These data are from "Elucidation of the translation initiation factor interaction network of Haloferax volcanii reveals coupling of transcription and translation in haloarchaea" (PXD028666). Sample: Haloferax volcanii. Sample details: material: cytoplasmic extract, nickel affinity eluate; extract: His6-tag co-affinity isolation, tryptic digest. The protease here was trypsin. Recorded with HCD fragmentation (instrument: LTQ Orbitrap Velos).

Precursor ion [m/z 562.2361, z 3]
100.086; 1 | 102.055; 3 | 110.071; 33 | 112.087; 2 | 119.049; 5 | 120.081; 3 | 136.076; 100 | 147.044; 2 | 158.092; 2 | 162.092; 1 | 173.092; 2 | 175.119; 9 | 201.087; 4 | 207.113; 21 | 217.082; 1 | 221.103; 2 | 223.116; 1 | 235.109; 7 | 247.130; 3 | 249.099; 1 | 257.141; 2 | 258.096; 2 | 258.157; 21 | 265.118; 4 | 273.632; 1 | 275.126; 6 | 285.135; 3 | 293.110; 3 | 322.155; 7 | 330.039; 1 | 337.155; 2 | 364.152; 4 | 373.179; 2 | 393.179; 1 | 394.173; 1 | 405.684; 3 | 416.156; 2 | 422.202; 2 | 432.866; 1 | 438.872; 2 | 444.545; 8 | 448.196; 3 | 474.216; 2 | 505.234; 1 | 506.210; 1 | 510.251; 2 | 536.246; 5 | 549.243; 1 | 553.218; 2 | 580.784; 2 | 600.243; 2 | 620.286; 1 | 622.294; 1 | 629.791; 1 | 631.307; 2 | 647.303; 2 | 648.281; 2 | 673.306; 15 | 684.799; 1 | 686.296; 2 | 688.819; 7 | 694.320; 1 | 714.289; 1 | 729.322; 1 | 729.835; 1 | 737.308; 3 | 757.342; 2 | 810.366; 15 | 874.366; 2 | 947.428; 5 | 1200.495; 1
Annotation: {"y1 +R": 175.12, "y2 +M[Oxidation]": 322.16, "y4 +YD": 600.24, "y5 +H": 737.31, "y6 +H": 874.37, "y7^2 +H": 506.21, "b2 +YA": 235.11, "b3 +E": 364.15, "y1-NH3": 158.09, "y2-CH4SO": 258.16, "y4-CH4SO": 536.25, "y5-CH4SO": 673.31, "y6-CH4SO": 810.37, "y7-CH4SO": 947.43, "y7-CH4SO^2": 474.22, "a2": 207.11, "int. AE-CO": 173.09, "int. AE": 201.09, "int. HH-CO": 247.13, "int. FH-CO": 257.14, "int. HH": 275.13, "int. FH": 285.14, "int. HYD": 416.16, "int. YFH": 448.20, "int. HHYD": 553.22, "imm. E": 102.06, "imm. H": 110.07, "imm. R-NH3": 112.09, "imm. F": 120.08, "imm. Y": 136.08}
Candidate: YAEYFHHHYDM[Oxidation]R
Conf.: 0.99
Modified residues: oxidation on M11
Formula: C77H97N21O21S
Share of listed intensity explained: 78%
Cleavages seen: 8 of 11
Measured neutral mass: 1683.686 Da
Order not fixed by the main ion series: Y1-A2, Y4-F5, Y9-D10